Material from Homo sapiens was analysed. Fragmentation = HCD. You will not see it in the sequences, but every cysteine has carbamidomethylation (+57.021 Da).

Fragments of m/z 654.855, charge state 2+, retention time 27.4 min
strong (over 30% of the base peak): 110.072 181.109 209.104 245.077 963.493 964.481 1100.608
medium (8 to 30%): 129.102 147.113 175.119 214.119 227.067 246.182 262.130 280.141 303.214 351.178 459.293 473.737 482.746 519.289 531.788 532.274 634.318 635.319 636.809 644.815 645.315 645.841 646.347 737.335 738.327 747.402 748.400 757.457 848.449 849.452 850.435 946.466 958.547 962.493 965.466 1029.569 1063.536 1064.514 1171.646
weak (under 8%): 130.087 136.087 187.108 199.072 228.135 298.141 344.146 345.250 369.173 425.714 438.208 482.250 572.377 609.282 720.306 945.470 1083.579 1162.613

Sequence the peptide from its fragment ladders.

Taking the precursor at m/z 654.855 with its charge of 2+, we get a neutral mass of 1307.695 Da.

Reading from the C-terminal end, the y series starts at water plus a proton (19.018):
y1 147.113: +128.095 = K
y2 246.182: +99.069 = V
y3 345.250: +99.068 = V
y4 459.293: +114.043 = N
y5 572.377: +113.084 = L/I
y7 757.457: +185.080 = a gap that fits A + N, or G + Q (order open)
y? 1029.569: +272.112 = a gap that this step does not resolve
y? 1100.608: +71.039 = A
y? 1171.646: +71.038 = A
From the last y ion to the whole peptide (MH+): 137.06 = H

b fragments, read from the N-terminus, starting with one proton (1.007):
b2 209.104: +208.097 = a gap that fits A + H (order open)
b3 280.141: +71.037 = A
b4 351.178: +71.037 = A
b5 438.208: +87.030 = S
b7 609.282: +171.074 = a gap that fits G + N (order open)
b8 737.335: +128.053 = Q
b? 1063.536: +326.201 = a gap that this step does not resolve
b? 1162.613: +99.077 = V
Delta (MH+ - H2O - last b): 128.08 = K

From b 438.208, y 757.457 and the neutral mass: 114.04 = N
From b 609.282, y 757.457 and the neutral mass: 57.03 = G

Calculated mass 1307.695 Da; matched peptide HAAASNGQINVVK. Telling L from I takes more than these masses.

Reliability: 0.99
Fragment ions:
- Imm-H, 110.072
- y1-H2O, 129.102
- y1-NH3, 130.087
- y1, 147.113
- a2, 181.109
- b2, 209.104
- internal-NV, 214.119
- internal-IN, 228.135
- y2, 246.182
- b3-H2O, 262.130
- b3, 280.141
- y3, 345.250
- b4, 351.178
- b8++, 369.173
- b9++, 425.714
- b5, 438.208
- y4, 459.293
- b11++, 532.274
- y5, 572.377
- b7, 609.282
- precursor-NH3++, 646.347
- b8-NH3, 720.306
- b8, 737.335
- y7, 757.457
- y10, 1029.569
- b11, 1063.536
- y11-NH3, 1083.579
- y11, 1100.608
- b12, 1162.613
- y12, 1171.646
Looks chimeric with: EDVNTLDSEKR (2+, m/z 653.32): y1 175.119, b2 245.077, y2 303.214, b3 344.146, y4 519.289, y5 634.318, y6 747.402, y7 848.449, y8 962.493